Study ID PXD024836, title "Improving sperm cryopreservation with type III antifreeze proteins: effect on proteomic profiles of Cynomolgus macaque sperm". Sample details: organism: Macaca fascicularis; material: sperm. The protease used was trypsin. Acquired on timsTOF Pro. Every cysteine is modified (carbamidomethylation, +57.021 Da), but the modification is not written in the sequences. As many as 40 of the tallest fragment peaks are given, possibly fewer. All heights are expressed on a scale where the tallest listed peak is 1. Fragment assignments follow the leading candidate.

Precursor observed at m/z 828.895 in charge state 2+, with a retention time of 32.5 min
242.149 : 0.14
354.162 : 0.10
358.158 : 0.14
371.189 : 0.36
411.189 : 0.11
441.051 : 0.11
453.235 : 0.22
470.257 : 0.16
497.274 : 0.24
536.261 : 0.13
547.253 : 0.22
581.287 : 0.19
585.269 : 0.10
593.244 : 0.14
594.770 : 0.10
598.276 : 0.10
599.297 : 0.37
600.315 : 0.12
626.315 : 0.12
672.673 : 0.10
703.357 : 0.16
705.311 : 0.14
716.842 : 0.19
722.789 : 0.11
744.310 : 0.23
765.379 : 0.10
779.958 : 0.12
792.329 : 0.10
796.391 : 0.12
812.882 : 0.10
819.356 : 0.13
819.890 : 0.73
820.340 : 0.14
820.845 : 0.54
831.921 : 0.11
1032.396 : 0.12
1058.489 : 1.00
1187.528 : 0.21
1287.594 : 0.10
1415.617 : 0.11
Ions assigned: y(9) = 1058.489, parent-H2O++ = 819.890, b(5) = 599.297, b(3) = 371.189, b(4)-NH3 = 453.235, y(10) = 1187.528, b(5)-H2O = 581.287, b(4) = 470.257, y(6) = 703.357, b(2) = 242.149, internal-EVE = 358.158, b(3)-NH3 = 354.162, y(10)-H2O++ = 585.269
Assignment: QLEVEPEELEAENK
Confidence: 90%
Molecular formula: C70H113N17O29 | Theoretical neutral mass: 1655.7890 Da | Explained intensity: 49% | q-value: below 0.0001 | Precursor neutral mass: 1655.775 Da